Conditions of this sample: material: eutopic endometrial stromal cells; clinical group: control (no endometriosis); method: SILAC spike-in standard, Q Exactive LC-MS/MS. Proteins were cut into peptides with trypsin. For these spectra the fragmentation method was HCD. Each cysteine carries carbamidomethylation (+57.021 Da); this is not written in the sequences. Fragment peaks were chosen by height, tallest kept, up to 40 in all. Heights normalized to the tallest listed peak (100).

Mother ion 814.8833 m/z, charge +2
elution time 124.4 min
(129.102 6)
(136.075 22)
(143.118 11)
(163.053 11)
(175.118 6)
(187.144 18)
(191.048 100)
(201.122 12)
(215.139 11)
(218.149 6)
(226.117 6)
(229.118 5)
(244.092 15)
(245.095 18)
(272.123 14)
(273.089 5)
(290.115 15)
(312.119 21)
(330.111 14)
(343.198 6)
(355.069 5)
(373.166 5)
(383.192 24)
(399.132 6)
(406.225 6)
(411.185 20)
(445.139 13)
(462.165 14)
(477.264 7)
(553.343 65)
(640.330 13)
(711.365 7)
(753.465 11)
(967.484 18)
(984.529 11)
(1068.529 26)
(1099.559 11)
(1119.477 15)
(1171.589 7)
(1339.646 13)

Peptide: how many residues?
A total of 16 residues.

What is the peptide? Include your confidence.
(carb)-M(ox)VGDVTGAQAYASTAK, probability 99%

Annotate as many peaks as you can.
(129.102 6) y1-H2O
(136.075 22) immonium Y
(143.118 11) ?
(163.053 11) a1
(175.118 6) ?
(187.144 18) ?
(191.048 100) b1
(201.122 12) y2-NH3
(215.139 11) ?
(218.149 6) y2
(226.117 6) b2-CH4SO
(229.118 5) ?
(244.092 15) ?
(245.095 18) ?
(272.123 14) int(VGD)
(273.089 5) ?
(290.115 15) b2
(312.119 21) ?
(330.111 14) ?
(343.198 6) ?
(355.069 5) ?
(373.166 5) ?
(383.192 24) ?
(399.132 6) ?
(406.225 6) y4
(411.185 20) ?
(445.139 13) ?
(462.165 14) b4
(477.264 7) y5
(553.343 65) ?
(640.330 13) y6
(711.365 7) y7
(753.465 11) ?
(967.484 18) y10
(984.529 11) ?
(1068.529 26) y11
(1099.559 11) ?
(1119.477 15) ?
(1171.589 7) ?
(1339.646 13) y14

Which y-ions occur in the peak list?
y2, y4, y5, y6, y7, y10, y11 and y14.